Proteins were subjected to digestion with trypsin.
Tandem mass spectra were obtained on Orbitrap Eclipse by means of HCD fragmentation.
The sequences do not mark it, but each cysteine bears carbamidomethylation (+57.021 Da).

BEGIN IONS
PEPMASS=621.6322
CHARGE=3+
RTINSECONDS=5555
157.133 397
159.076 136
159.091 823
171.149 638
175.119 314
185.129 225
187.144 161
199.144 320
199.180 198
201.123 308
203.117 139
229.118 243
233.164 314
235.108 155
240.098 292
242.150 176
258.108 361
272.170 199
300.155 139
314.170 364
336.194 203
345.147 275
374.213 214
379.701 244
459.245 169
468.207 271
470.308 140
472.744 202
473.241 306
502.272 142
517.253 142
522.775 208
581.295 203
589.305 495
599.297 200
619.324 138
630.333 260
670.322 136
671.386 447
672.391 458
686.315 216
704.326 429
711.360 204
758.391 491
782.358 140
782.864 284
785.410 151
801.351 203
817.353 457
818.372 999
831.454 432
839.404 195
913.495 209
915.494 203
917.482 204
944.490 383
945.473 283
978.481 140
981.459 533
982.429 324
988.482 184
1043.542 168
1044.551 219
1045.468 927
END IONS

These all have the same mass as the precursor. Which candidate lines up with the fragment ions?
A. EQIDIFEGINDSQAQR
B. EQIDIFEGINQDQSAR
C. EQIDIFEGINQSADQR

A, EQIDIFEGINDSQAQR. A count of matched b and y ions gives 9 for A, 6 for B and 6 for C.

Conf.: near certain, 99%
Ion assignments: y1 175.119, b2-H2O 240.098, b2 258.108, internal EGI 300.155, y3 374.213, b4-H2O 468.207, y4 502.272, b5-H2O 581.295, y5 589.305, b5 599.297, y6-H2O 686.315, y6 704.326, y7-NH3 801.351, y7 818.372, y9 988.482